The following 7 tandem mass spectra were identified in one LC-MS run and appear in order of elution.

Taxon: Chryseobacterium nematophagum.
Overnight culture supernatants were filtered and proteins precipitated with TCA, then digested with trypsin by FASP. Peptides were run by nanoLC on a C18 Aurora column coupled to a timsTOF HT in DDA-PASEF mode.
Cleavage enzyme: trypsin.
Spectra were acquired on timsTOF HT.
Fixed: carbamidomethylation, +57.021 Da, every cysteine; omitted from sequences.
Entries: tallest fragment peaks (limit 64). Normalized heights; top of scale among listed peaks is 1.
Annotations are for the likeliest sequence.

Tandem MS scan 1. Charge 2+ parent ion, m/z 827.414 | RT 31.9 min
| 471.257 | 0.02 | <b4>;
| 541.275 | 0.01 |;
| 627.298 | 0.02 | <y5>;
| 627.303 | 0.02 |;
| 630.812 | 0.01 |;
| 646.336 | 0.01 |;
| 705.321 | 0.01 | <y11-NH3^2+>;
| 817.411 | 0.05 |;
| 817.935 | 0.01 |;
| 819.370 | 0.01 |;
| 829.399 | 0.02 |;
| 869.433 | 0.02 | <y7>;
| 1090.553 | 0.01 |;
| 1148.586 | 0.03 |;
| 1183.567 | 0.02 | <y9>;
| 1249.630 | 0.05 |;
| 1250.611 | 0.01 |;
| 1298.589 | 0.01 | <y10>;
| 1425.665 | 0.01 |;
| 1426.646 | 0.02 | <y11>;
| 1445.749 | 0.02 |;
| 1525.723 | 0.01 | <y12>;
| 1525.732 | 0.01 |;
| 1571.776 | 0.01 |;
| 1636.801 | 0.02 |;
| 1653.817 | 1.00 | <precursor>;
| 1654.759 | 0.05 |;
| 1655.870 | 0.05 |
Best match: KVQDWQELSYTEK [90%]
Calculated mass: 1652.8046 Da
Residues whose order the peaks leave open: W5-Q6, E7-L8, S9-K13

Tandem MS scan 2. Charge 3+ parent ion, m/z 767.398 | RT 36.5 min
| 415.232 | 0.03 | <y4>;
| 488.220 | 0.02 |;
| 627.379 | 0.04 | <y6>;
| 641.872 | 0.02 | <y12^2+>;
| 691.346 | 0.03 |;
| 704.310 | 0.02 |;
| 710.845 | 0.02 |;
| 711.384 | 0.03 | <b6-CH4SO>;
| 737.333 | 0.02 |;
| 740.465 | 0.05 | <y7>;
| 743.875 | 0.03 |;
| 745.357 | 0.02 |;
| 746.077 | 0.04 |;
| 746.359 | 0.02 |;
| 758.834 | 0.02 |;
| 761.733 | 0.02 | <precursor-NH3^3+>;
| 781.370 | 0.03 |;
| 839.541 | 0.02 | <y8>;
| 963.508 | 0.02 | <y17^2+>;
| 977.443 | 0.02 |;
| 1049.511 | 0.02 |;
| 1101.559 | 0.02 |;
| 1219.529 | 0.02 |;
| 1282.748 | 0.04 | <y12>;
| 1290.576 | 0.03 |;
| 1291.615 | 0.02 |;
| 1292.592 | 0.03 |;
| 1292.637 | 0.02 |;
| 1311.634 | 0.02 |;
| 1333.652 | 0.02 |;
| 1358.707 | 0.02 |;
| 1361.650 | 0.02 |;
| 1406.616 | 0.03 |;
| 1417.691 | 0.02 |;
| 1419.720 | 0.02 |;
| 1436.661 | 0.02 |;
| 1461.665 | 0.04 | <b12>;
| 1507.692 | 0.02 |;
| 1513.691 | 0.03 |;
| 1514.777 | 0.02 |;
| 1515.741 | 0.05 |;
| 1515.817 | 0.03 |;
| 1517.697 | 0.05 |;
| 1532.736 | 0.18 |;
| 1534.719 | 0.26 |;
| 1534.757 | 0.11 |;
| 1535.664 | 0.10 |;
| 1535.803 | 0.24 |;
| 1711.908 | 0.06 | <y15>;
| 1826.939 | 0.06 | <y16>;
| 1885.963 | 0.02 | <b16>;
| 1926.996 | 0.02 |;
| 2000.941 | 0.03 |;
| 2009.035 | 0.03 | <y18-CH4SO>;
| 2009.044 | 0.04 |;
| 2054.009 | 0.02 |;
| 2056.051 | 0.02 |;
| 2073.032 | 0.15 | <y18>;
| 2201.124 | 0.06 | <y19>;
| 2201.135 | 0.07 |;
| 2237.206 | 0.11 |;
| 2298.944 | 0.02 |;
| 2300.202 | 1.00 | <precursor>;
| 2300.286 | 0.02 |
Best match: VKM[Oxidation]VDWQDGEEKVIIVGPNK [90%]
Calculated mass: 2299.1882 Da
Residues whose order the peaks leave open: W6-D8, G9-K12, I15-V16, G17-K20

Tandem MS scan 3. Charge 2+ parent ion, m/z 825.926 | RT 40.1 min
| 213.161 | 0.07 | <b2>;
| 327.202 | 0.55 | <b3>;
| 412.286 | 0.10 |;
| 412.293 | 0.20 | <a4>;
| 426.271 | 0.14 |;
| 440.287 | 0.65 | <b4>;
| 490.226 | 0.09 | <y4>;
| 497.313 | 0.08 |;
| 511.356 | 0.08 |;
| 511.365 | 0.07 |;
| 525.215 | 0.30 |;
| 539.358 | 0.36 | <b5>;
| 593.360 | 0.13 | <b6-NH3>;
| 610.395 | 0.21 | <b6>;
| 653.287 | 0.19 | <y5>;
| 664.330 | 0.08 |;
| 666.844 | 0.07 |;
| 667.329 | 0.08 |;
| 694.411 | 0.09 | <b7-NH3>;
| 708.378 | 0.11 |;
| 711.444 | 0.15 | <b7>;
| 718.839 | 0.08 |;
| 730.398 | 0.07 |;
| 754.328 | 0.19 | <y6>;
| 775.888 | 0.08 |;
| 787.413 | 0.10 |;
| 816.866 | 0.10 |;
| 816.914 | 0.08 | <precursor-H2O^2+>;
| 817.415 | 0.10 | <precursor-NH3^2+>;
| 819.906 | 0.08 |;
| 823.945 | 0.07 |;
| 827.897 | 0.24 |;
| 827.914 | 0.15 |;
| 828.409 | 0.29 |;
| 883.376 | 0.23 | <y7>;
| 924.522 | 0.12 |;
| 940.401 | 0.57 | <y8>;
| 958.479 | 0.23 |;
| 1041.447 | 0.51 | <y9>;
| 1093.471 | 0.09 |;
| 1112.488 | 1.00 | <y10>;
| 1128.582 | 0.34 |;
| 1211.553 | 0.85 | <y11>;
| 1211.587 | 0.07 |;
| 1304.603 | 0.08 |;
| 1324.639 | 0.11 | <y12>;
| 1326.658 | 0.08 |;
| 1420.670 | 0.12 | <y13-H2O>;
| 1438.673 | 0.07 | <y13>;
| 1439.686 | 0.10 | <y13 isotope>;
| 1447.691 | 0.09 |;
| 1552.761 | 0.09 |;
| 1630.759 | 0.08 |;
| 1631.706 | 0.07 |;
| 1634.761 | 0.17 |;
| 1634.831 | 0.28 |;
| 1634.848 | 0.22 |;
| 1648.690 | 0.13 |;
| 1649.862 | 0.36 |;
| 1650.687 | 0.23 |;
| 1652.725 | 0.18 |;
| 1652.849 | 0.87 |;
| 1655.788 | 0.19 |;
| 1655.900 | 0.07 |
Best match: VLNIVATGETYEDAR [99%]
Calculated mass: 1649.8261 Da
Residues whose order the peaks leave open: V1-L2, E12-R15

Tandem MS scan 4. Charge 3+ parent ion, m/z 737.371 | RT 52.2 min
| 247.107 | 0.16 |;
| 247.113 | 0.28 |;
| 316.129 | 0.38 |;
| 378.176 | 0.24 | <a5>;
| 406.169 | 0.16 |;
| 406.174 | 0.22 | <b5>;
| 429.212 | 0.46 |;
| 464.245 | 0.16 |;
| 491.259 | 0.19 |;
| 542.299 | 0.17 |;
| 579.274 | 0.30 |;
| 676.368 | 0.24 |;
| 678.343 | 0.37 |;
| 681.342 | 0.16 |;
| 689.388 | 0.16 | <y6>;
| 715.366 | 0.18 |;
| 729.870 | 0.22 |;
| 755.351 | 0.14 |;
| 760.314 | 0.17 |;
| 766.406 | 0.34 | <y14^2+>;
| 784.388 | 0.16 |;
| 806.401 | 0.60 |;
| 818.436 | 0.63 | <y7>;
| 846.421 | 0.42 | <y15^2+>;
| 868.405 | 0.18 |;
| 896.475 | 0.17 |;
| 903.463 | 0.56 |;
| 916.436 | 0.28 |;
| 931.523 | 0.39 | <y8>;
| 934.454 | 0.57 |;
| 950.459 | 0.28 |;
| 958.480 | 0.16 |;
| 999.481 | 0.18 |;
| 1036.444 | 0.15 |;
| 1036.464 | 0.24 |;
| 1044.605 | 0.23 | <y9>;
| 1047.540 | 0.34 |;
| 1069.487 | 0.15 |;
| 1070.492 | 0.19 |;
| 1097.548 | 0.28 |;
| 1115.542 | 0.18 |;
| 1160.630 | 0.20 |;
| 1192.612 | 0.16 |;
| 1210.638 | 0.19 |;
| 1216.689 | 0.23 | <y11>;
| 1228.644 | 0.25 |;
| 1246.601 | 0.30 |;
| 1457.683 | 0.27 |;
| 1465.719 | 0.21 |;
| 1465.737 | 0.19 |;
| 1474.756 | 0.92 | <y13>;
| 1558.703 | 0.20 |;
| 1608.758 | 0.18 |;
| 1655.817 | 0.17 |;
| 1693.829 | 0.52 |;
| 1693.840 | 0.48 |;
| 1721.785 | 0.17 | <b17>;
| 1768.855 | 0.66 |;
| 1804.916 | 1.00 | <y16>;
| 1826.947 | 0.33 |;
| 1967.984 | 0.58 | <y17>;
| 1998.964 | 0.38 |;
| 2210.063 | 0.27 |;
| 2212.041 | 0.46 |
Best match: GGGAYICGEETALLESLEGKR [99%]
Calculated mass: 2209.0685 Da
Residues whose order the peaks leave open: G1-A4, T11-A12, S16-L17, E18-R21

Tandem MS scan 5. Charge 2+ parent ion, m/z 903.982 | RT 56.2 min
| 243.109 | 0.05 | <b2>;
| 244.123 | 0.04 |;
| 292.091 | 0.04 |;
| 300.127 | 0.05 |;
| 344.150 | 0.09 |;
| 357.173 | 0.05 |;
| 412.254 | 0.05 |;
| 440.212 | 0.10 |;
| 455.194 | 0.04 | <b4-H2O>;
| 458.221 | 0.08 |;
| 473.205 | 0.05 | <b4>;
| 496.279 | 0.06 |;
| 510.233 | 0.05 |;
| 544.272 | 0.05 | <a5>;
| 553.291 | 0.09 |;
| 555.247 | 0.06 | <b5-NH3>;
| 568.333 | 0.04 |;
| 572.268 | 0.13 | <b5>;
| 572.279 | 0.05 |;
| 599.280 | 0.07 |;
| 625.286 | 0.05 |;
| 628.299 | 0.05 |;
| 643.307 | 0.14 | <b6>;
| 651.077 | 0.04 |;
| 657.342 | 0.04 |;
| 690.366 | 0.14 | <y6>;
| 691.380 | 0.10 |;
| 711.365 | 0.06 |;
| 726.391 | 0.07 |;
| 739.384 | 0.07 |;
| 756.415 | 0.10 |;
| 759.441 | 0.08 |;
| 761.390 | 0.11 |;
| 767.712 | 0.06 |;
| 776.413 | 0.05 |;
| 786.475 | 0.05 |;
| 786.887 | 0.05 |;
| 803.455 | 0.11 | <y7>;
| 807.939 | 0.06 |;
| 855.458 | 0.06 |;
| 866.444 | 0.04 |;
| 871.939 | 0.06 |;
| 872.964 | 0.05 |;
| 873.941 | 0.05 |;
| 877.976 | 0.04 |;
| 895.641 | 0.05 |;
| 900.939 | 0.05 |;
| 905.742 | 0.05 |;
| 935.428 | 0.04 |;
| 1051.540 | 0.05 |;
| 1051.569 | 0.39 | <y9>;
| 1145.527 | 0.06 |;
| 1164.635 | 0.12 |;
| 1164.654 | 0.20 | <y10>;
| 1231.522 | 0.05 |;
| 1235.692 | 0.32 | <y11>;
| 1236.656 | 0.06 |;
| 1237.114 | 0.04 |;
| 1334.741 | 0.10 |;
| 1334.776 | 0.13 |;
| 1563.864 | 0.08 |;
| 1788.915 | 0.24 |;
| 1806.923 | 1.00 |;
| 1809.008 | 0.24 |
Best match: NQTEVALFTLTAEEIK [99%]
Calculated mass: 1805.9411 Da
Residues whose order the peaks leave open: N1-Q2, T3-E4, F8-T9, T11-K16

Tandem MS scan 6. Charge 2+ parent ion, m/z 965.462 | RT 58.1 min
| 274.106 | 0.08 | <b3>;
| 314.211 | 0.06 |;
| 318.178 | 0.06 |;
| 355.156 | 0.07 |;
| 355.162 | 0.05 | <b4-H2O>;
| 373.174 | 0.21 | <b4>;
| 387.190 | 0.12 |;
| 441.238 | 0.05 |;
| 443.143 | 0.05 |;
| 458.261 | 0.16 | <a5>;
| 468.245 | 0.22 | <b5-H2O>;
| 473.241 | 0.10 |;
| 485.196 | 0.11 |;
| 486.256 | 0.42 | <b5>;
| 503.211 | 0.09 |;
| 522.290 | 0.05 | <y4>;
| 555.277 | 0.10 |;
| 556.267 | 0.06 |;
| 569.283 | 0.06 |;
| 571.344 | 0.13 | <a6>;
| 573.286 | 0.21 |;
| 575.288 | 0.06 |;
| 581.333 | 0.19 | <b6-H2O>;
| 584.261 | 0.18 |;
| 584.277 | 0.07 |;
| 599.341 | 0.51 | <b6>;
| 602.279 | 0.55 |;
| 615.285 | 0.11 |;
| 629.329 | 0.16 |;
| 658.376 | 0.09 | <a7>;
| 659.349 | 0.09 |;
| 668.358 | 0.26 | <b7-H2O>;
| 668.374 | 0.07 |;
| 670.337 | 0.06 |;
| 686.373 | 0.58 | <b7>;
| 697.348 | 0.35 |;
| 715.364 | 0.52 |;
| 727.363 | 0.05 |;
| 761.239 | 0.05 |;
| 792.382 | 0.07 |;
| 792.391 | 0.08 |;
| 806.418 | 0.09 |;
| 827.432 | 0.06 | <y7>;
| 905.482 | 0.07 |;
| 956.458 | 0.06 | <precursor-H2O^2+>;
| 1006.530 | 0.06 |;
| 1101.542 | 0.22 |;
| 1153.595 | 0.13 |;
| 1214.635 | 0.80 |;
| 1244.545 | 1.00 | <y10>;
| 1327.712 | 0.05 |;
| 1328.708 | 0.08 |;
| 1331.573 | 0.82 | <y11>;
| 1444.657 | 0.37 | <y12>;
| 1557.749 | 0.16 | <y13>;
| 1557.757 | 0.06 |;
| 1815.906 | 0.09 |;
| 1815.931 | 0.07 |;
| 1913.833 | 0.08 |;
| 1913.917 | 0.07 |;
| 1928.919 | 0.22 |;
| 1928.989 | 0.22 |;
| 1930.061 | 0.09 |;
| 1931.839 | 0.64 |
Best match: GDTVLLSPCCASFDLFK [90%]
Calculated mass: 1928.9012 Da
Residues whose order the peaks leave open: G1-T3, P8-C10, A11-F13, D14-K17

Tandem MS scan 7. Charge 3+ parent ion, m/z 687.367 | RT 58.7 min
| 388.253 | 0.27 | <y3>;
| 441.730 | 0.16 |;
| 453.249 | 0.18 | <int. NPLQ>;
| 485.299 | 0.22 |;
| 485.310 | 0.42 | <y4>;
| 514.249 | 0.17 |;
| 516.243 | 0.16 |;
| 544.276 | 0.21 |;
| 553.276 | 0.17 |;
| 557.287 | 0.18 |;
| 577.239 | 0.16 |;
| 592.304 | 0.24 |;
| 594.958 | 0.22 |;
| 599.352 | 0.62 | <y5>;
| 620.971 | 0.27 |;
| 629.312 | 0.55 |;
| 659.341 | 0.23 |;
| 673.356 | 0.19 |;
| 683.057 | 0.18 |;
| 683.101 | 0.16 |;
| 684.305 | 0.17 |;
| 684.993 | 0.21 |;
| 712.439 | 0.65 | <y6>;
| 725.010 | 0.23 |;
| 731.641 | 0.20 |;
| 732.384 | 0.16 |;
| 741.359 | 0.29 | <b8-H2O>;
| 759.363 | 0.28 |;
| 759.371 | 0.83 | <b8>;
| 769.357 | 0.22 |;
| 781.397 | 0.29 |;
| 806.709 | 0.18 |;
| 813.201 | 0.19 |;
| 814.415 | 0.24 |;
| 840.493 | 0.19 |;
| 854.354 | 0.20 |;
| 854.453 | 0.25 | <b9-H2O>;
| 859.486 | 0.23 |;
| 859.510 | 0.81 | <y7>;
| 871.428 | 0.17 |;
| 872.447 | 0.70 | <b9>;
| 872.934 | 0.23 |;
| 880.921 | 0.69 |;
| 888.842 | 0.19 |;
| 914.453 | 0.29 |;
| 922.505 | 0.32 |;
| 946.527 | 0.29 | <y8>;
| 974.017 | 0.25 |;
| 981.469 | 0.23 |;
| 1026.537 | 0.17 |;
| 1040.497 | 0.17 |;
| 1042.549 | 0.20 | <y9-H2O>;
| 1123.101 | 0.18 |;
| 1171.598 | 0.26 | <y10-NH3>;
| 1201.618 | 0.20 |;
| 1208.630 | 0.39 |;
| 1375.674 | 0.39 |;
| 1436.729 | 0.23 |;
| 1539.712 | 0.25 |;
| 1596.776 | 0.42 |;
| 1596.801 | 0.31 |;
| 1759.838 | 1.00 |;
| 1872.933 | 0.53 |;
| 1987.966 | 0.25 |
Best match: AM[Oxidation]LGLEGALQNSFLNPLQK [90%]
Calculated mass: 2059.0772 Da
Residues whose order the peaks leave open: A1-A8, Q10-N11, L17-K19